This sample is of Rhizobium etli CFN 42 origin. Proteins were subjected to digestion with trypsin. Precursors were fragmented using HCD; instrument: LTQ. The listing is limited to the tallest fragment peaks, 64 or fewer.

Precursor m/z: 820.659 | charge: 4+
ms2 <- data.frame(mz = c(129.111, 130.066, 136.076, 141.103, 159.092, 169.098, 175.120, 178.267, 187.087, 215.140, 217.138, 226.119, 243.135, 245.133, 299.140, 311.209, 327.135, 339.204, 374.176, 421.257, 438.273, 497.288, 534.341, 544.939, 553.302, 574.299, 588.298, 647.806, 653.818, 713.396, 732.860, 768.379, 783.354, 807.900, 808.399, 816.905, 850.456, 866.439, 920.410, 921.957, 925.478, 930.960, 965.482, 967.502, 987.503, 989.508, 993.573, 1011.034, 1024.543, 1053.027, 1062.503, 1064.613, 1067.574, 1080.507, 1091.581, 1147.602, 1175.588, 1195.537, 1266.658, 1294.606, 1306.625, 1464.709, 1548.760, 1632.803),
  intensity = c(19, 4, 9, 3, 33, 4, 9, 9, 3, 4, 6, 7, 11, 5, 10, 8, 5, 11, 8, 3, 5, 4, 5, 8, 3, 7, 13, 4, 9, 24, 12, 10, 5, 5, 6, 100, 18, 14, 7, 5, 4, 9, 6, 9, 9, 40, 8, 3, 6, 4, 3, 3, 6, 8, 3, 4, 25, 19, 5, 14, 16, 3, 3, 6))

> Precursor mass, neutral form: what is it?
Using (m/z − 1.00728) × 4, the mass is 3278.607 Da.

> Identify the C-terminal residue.
It is arginine (R).

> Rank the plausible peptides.
LAVHLN(deam)GDPAWMIEVPAGLVDDDHPEQAIR 90%

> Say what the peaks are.
175.120 = y1; 713.396 = y6; 850.456 = y7; 965.482 = y8; 1080.507 = y9; 1195.537 = y10; 1294.606 = y11; 647.806 = y11(2+); 1464.709 = y13; 732.860 = y13(2+); 768.379 = y14(2+); 1632.803 = y15; 816.905 = y15(2+); 544.939 = y15(3+); 866.439 = y16(2+); 930.960 = y17(2+); 987.503 = y18(2+); 1053.027 = y19(2+); 421.257 = b4; 534.341 = b5; 989.508 = b10; 1175.588 = b11; 588.298 = b11(2+); 1306.625 = b12; 653.818 = b12(2+); 1548.760 = b14; 1062.503 = y9-H2O; 807.900 = y15-H2O(2+); 808.399 = y15-NH3(2+); 921.957 = y17-H2O(2+); 141.103 = int(PA-CO); 169.098 = int(PA); 215.140 = int(IE-CO); 217.138 = int(MI-CO); 226.119 = int(PAG); 243.135 = int(IE); 245.133 = int(MI); 339.204 = int(PAGL); 374.176 = int(MIE); 438.273 = int(PAGLV); 553.302 = int(PAGLVD); 159.092 = immonium W

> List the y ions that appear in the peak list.
y1, y6, y7, y8, y9, y10, y11, y13, y14, y15, y16, y17, y18 and y19.

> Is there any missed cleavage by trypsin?
It has none.